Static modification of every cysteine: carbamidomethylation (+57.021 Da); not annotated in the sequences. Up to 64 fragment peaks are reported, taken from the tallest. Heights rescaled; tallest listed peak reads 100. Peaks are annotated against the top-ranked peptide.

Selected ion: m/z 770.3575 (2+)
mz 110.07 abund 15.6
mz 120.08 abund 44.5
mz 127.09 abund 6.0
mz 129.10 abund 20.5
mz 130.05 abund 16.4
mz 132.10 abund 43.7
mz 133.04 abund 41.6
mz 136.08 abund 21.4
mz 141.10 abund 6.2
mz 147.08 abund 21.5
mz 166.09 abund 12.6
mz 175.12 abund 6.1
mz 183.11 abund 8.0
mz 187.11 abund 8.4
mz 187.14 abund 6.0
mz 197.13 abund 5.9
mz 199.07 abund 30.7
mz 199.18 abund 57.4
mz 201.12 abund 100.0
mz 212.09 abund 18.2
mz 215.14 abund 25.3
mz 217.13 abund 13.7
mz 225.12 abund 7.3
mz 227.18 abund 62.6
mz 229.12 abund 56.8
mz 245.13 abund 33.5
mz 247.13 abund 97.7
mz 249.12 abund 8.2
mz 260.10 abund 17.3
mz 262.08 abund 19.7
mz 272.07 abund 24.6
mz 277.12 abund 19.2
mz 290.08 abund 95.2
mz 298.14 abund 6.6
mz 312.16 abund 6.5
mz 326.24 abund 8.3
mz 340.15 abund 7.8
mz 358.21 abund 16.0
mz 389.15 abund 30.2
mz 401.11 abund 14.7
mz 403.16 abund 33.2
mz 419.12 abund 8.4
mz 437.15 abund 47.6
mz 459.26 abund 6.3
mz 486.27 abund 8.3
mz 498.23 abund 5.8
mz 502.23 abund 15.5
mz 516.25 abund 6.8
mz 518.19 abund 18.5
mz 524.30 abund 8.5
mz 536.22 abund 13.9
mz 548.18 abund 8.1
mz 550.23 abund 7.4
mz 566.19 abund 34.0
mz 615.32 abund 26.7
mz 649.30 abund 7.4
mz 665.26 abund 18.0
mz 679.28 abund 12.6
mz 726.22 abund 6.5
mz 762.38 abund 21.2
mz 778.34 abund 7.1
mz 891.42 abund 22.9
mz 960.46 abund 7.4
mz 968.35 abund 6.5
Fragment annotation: 120.08 is imm(F), 132.10 is y1, 133.04 is imm(C(cam)), 199.18 is a2, 227.18 is b2, 229.12 is y2-H2O, 247.13 is y2, 326.24 is b3, 389.15 is internal VCE, 401.11 is internal ECE-H2O, 403.16 is internal CEL, 419.12 is internal ECE, 437.15 is internal CEF, 486.27 is b4, 502.23 is internal IVCE, 518.19 is internal CELD, 536.22 is internal VCEF, 566.19 is internal CEFE, 615.32 is b5, 762.38 is b6, 891.42 is b7
Possible identities: {"IIVCEFECELDI": "99%"}
Modified residues: only the fixed ones; Chemical formula: C67H106N14O23S2; Cleavages seen: 8 of 11; Protein: C-type lectin domain-containing protein (DPMN_100949, A0A9D4LK64)

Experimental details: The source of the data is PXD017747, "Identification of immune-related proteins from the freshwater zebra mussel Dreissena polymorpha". The biological material was derived from Dreissena polymorpha. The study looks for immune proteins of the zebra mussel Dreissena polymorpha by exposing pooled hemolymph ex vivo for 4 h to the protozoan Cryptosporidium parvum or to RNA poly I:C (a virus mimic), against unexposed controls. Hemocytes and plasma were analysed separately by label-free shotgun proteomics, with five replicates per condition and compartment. Enzyme: trypsin. Spectra were acquired on Q Exactive HF.